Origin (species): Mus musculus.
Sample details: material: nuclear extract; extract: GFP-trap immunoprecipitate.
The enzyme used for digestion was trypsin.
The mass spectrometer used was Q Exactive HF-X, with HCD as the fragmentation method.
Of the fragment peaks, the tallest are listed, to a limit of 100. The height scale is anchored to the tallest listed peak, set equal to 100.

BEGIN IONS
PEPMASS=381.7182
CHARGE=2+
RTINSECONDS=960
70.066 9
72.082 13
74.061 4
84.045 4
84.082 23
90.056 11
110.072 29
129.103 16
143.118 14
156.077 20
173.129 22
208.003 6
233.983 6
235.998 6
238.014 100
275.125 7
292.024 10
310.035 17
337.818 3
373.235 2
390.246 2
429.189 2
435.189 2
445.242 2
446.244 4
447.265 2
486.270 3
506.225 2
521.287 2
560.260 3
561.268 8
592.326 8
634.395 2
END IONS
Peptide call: AVAMSKR
Confidence in the match: 0.90
Precursor error: +0.1 ppm
Cleavages seen: 3 of 6
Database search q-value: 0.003
Organism: Mus musculus
Measured neutral mass: 761.422 Da
Stretches of unproven order: A1-V2, S5-R7
Peak labels: 390.25 -> y3; 521.29 -> y4; 592.33 -> y5; 143.12 -> a2; 72.08 -> V immonium; 84.08 -> K-NH3 immonium